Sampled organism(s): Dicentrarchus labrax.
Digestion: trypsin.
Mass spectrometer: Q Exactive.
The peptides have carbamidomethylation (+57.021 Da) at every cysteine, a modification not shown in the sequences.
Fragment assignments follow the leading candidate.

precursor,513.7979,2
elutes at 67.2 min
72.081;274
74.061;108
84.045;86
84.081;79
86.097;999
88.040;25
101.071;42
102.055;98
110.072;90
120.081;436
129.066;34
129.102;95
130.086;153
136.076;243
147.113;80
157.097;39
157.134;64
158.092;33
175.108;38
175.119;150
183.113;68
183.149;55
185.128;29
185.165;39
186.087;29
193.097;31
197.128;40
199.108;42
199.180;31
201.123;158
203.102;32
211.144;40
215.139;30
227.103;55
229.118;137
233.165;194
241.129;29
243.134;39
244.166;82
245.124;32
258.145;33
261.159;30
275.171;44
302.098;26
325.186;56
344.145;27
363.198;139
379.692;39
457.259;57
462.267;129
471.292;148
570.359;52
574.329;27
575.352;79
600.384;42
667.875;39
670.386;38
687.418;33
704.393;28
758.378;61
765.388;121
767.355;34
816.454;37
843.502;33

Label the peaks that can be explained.
147.113 (y1); 275.171 (y2); 471.292 (y4); 570.359 (y5); 229.118 (b2); 129.102 (y1-H2O); 130.086 (y1-NH3); 258.145 (y2-NH3); 201.123 (a2); 325.186 (internal PVQ); 344.145 (internal DLD); 72.081 (immonium V); 84.045 (immonium Q-NH3); 84.081 (immonium K-NH3); 86.097 (immonium L/I); 88.040 (immonium D); 101.071 (immonium Q)

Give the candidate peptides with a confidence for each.
LDLDVPVQK, 90%